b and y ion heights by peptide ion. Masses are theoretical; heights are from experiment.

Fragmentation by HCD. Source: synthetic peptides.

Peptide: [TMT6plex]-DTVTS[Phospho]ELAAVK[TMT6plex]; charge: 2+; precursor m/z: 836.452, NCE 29
345.197 : 34 b1
376.276 : 100 y1
446.245 : 24 b2
475.344 : 35 y2
545.313 : 34 b3
546.381 : 32 y3
617.418 : 30 y4
646.361 : 17 b4
730.502 : 20 y5
859.545 : 19 y6
1126.523 : 5 b8
1127.591 : 5 y8
1197.560 : 9 b9
1296.629 : 7 b10
1327.707 : 5 y10

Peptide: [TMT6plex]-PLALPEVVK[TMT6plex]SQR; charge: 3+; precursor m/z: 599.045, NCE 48
175.119 : 40 y1
303.178 : 6 y2
327.223 : 10 b1
374.237 : 2 y4^2+
390.210 : 12 y3
423.772 : 3 y5^2+
440.307 : 70 b2
473.306 : 8 y6^2+
511.344 : 100 b3
586.353 : 17 y8^2+
624.428 : 44 b4
642.896 : 3 y9^2+
678.414 : 3 y10^2+
747.467 : 5 y4
846.536 : 6 y5
850.524 : 9 b6
945.604 : 7 y6
949.592 : 3 b7
1074.647 : 4 y7
1171.700 : 26 y8
1284.784 : 5 y9
1355.821 : 3 y10

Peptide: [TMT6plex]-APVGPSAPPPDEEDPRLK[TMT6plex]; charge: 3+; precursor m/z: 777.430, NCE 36
301.207 : 16 b1
371.760 : 100 y4^2+
376.276 : 3 y1
398.260 : 2 b2
489.360 : 4 y2
497.328 : 6 b3
554.350 : 9 b4
558.317 : 6 y7^2+
664.356 : 2 y9^2+
712.883 : 9 y10^2+
738.435 : 6 b6
742.514 : 32 y4
761.409 : 15 y11^2+
809.472 : 17 b7
888.970 : 1 y14^2+
906.525 : 1 b8
917.481 : 2 y15^2+
1015.541 : 3 y17^2+
1115.626 : 2 y7
1215.657 : 2 b11
1327.706 : 3 y9
1424.758 : 5 y10
1521.811 : 5 y11
1588.769 : 6 b14

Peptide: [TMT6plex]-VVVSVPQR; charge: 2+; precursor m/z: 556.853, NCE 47
175.119 : 100 y1
303.178 : 3 y2
329.239 : 85 b1
343.203 : 6 y6^2+
400.230 : 58 y3
428.307 : 78 b2
499.299 : 7 y4
527.375 : 64 b3
586.331 : 14 y5
614.407 : 88 b4
713.476 : 10 b5
784.468 : 30 y7

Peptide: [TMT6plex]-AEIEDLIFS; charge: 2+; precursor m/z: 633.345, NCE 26
106.050 : 21 y1
253.118 : 32 y2
366.202 : 1 y3
430.250 : 1 b2
543.334 : 4 b3
672.377 : 3 b4
787.404 : 53 b5
900.488 : 100 b6
1013.572 : 83 b7

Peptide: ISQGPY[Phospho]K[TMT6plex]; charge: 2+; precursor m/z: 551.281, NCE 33
201.123 : 5 b2
376.276 : 15 y1
386.203 : 3 b4
387.193 : 100 y4^2+
451.223 : 15 y5^2+
494.739 : 12 y6^2+
619.305 : 11 y2
716.358 : 39 y3
773.380 : 69 y4
988.470 : 3 y6

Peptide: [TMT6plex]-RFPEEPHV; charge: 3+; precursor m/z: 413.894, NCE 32
118.086 : 6 y1
193.639 : 6 b1^2+
255.145 : 13 y2
267.173 : 2 b2^2+
315.700 : 2 b3^2+
352.198 : 11 y3
354.172 : 1 y6^2+
380.221 : 36 b4^2+
386.271 : 3 b1
444.742 : 90 b5^2+
493.269 : 100 b6^2+
533.340 : 1 b2
561.798 : 15 b7^2+
610.283 : 1 y5
707.336 : 1 y6
759.435 : 2 b4
888.478 : 4 b5

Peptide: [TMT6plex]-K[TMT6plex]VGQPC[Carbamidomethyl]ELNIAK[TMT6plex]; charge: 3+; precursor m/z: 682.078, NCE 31
294.218 : 6 b1^2+
343.752 : 5 b2^2+
372.263 : 9 b3^2+
376.276 : 31 y1
436.292 : 73 b4^2+
447.313 : 94 y2
484.818 : 5 b5^2+
560.397 : 38 y3
564.834 : 27 b6^2+
587.329 : 27 y8^2+
587.428 : 7 b1
629.355 : 100 b7^2+
674.440 : 65 y4
685.897 : 66 b8^2+
742.918 : 94 b9^2+
787.524 : 31 y5
799.460 : 36 b10^2+
834.979 : 14 b11^2+
871.577 : 48 b4
916.567 : 16 y6
1076.597 : 7 y7
1128.660 : 2 b6
1173.650 : 31 y8
1257.703 : 5 b7
1301.708 : 2 y9
1358.730 : 3 y10
1370.787 : 3 b8
1457.798 : 3 y11
1484.830 : 2 b9

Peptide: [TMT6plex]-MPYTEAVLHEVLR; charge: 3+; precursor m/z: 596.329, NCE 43
175.119 : 41 y1
288.203 : 9 y2
327.190 : 31 y5^2+
361.211 : 100 b1
383.732 : 3 y6^2+
387.271 : 28 y3
458.263 : 10 b2
516.314 : 37 y4
621.327 : 27 b3
636.336 : 5 b9^2+
653.373 : 36 y5
722.374 : 16 b4
766.457 : 22 y6
851.417 : 28 b5
865.525 : 7 y7
922.454 : 17 b6
936.562 : 5 y8
1021.523 : 4 b7
1065.605 : 2 y9
1166.653 : 2 y10

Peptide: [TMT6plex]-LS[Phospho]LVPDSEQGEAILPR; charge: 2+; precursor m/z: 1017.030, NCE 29
175.119 : 4 y1
272.172 : 19 y2
343.254 : 16 b1
385.256 : 10 y3
510.253 : 11 b2
569.377 : 11 y5
623.337 : 8 b3
722.405 : 100 b4
755.441 : 4 y7
883.500 : 9 y8
934.485 : 24 b6
1099.574 : 28 y10
1150.559 : 2 b8
1311.654 : 58 y12
1410.722 : 7 y13
1523.806 : 5 y14
1648.803 : 2 b13